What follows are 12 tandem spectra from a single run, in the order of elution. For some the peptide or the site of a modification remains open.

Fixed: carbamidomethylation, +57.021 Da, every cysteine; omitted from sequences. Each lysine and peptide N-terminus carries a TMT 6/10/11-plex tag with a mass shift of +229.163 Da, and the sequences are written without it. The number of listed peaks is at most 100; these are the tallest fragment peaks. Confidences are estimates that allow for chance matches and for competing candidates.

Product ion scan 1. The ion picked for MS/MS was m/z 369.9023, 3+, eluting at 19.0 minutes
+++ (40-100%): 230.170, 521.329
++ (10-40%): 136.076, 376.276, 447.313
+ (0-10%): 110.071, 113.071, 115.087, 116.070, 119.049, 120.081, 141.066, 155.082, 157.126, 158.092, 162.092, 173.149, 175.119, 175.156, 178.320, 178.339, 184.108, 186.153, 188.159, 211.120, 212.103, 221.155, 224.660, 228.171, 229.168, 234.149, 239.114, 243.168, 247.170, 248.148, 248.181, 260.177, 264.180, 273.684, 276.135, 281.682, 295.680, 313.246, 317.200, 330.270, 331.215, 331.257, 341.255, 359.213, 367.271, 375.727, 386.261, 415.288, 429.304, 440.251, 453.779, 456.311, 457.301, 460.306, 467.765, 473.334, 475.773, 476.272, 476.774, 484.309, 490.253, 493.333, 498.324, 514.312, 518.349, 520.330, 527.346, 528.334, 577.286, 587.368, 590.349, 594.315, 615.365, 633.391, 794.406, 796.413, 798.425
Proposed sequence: GFGVAAK
ID confidence: long shot, 25%
Lower-ranked matches: other [likely, 75%]
Ions assigned: 120.081 [imm F]; 230.170 [cleaved tag]; 376.276 [y1]; 429.304 [y2-H2O]; 447.313 [y2]; 518.349 [y3]; 590.349 [b4]

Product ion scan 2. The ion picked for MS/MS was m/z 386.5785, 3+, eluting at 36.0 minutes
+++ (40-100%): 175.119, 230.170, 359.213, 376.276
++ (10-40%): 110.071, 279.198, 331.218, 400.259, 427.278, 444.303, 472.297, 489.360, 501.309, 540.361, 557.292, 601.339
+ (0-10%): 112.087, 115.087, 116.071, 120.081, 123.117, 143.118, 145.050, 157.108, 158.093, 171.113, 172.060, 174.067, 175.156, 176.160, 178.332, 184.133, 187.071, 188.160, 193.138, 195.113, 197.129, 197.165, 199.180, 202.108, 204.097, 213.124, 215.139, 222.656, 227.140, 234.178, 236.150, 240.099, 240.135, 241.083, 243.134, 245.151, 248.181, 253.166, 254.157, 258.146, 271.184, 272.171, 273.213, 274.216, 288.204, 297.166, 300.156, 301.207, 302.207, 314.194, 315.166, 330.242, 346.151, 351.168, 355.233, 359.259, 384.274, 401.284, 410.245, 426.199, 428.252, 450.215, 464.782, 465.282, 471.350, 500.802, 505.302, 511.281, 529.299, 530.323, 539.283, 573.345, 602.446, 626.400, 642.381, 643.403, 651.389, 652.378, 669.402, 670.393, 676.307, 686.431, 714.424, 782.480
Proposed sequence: EIELLRR
ID confidence: very likely, 95%
Lower-ranked matches: none
Ions assigned: 112.087 [imm R-NH3]; 157.108 [y1-H2O]; 158.093 [y1-NH3]; 175.119 [y1]; 222.656 [y3^2]; 230.170 [cleaved tag]; 279.198 [y4^2]; 314.194 [y2-NH3]; 331.218 [y2]; 359.213 [b1]; 400.259 [y6^2]; 427.278 [y3-NH3]; 444.303 [y3]; 472.297 [b2]; 540.361 [y4-NH3]; 573.345 [a3]; 601.339 [b3]; 669.402 [y5-NH3]; 686.431 [y5]; 714.424 [b4]; 782.480 [y6-NH3]

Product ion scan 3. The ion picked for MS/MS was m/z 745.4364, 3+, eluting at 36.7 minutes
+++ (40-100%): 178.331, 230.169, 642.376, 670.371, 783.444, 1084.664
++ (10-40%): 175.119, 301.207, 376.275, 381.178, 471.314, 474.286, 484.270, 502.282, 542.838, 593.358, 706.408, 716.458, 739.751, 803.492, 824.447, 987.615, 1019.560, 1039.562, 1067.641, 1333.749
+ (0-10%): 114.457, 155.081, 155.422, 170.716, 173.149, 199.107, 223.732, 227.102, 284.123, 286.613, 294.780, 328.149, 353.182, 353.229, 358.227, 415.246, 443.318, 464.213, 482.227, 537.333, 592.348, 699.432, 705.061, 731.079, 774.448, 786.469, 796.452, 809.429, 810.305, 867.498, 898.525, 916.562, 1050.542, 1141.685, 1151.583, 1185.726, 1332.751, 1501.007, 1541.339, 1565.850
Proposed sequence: none found
Some peaks fit a peptide that may have been co-isolated: AGGSPAPGPETPAISPSKR (3+, m/z 745.75): 175.119 [y1]; 358.227 [b2]; 502.282 [b4]; 670.371 [b6]; 716.458 [y4]; 803.492 [y5]; 824.447 [b8]; 987.615 [y7]; 1050.542 [b10]; 1084.664 [y8]; 1151.583 [b11]

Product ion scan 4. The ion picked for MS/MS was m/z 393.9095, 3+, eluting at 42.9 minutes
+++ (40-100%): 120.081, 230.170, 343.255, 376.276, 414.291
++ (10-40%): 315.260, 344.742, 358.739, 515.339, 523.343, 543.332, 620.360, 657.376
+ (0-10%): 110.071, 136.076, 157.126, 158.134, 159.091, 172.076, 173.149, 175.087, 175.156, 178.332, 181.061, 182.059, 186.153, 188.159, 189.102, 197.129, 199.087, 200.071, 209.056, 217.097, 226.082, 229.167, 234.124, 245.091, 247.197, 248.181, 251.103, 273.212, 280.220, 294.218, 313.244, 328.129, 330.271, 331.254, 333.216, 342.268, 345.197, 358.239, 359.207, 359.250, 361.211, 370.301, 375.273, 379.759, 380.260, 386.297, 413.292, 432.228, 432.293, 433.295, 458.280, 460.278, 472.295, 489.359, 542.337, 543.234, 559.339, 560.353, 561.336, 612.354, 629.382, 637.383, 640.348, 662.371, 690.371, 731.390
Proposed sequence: no confident match

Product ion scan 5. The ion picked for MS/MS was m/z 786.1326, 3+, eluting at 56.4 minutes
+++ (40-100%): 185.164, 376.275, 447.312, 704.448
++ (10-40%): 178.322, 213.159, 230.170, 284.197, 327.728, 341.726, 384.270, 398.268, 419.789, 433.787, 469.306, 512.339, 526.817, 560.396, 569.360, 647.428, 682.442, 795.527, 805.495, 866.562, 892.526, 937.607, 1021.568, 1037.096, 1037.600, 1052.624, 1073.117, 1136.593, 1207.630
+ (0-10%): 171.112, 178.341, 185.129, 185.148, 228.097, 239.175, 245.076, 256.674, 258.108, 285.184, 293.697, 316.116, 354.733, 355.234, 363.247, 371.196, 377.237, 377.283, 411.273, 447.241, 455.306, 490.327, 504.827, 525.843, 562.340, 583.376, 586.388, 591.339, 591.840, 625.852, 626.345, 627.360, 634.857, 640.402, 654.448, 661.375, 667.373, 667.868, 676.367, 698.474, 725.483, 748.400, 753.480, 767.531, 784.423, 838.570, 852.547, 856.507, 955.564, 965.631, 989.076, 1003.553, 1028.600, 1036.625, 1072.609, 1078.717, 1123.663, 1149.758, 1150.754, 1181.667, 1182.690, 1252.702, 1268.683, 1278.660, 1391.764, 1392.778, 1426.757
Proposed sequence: none found

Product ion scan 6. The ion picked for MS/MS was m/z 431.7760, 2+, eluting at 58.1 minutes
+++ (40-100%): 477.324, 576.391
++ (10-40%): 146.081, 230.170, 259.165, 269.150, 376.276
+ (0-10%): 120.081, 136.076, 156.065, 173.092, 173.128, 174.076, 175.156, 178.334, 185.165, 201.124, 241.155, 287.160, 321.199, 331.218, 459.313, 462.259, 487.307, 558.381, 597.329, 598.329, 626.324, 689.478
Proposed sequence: unidentified

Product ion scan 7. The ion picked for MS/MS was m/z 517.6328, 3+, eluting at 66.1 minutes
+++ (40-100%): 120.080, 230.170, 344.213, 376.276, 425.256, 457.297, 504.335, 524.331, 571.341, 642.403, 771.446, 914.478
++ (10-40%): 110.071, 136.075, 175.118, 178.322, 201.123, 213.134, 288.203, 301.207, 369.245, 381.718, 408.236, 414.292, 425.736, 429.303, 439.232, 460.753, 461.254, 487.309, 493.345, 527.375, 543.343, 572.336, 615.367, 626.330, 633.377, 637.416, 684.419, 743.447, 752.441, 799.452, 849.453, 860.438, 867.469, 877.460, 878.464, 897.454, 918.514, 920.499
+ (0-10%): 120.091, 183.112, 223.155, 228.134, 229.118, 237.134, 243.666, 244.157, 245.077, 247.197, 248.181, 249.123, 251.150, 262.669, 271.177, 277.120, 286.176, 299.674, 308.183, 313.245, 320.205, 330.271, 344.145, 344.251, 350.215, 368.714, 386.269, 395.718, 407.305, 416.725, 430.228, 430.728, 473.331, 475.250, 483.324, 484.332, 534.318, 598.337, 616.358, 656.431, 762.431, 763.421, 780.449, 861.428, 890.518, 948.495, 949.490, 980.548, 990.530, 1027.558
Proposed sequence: AIIDEFEQK
ID confidence: near certain, 99%
Lower-ranked matches: none
Ions assigned: 120.080 [imm F]; 230.170 [cleaved tag]; 244.157 [y2-NH3^2]; 301.207 [b1]; 376.276 [y1]; 381.718 [y4-H2O^2]; 414.292 [b2]; 487.309 [y2-NH3]; 504.335 [y2]; 527.375 [b3]; 615.367 [y3-H2O]; 633.377 [y3]; 642.403 [b4]; 743.447 [a5]; 762.431 [y4-H2O]; 763.421 [y4-NH3]; 771.446 [b5]; 780.449 [y4]; 890.518 [a6]; 918.514 [b6]

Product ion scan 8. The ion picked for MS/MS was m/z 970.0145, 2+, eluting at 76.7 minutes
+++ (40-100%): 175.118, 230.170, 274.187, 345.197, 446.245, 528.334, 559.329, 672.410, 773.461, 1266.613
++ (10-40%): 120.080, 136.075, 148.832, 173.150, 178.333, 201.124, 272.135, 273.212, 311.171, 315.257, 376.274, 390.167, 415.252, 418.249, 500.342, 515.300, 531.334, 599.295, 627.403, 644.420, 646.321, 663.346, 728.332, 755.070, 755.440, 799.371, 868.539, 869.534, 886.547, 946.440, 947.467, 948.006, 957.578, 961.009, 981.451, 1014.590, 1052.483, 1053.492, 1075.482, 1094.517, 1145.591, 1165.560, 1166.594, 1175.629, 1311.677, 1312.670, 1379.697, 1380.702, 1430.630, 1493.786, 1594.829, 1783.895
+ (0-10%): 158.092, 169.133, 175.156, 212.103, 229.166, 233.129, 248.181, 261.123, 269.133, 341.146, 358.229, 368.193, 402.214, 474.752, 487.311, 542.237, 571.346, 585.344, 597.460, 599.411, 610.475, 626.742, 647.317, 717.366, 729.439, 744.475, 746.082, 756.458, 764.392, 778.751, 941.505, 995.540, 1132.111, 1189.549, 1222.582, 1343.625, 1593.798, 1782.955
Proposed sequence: no reliable match
Some peaks fit a peptide that may have been co-isolated: DTLLTLAGCTPYEVR (2+, m/z 969.51): 175.118 [y1]; 274.187 [y2]; 446.245 [b2]; 559.329 [b3]; 663.346 [y5]; 672.410 [b4]; 764.392 [y6]; 773.461 [b5]; 886.547 [b6]; 957.578 [b7]; 981.451 [y8]; 1052.483 [y9]; 1165.560 [y10]; 1266.613 [y11]; 1379.697 [y12]

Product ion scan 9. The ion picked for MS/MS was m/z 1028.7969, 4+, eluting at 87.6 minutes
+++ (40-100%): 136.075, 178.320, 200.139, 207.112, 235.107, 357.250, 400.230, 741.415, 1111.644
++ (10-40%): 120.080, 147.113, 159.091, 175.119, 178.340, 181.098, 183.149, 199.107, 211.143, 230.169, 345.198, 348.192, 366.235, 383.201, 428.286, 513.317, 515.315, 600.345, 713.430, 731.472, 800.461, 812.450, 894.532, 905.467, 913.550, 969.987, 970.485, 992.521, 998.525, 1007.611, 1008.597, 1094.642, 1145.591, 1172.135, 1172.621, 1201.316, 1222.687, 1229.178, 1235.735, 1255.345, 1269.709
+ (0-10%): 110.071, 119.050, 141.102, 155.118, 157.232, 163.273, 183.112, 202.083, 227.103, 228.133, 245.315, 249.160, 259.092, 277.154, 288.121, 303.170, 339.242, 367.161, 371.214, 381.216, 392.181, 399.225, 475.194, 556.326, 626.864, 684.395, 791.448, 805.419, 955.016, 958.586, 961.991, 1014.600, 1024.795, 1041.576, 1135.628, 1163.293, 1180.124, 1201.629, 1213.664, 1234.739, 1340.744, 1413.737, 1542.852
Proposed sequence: not identified

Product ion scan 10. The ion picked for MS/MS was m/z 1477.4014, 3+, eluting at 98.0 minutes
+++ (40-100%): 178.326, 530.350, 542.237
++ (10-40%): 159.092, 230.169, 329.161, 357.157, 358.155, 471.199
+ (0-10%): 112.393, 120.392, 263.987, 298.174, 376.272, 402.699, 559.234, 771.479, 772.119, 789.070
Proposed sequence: no reliable match

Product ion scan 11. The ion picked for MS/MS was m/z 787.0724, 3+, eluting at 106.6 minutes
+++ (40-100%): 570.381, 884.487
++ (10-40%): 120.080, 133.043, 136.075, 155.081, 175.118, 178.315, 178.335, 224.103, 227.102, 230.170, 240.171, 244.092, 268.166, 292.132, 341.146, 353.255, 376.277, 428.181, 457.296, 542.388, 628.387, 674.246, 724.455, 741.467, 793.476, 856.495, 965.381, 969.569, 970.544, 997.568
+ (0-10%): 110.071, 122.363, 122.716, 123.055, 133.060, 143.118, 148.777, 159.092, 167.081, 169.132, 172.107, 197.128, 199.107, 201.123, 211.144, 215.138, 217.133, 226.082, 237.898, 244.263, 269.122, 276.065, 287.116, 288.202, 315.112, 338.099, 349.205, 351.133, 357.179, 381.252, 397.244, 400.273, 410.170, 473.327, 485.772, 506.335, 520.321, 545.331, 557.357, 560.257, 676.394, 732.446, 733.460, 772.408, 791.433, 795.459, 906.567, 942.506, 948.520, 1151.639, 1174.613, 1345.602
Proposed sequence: none found

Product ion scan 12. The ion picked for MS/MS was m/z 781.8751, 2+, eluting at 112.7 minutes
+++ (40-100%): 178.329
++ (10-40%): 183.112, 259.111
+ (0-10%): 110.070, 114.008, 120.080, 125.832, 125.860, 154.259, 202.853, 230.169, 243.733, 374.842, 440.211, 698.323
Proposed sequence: no reliable match

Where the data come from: Species sampled: Homo sapiens. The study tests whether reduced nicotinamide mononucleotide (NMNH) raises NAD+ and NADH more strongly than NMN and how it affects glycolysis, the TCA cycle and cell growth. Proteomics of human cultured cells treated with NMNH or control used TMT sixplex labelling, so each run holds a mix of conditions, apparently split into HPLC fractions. Experimental condition: material: cultured cells. Proteolytic enzyme: trypsin. Instrument: Orbitrap Fusion Lumos, HCD.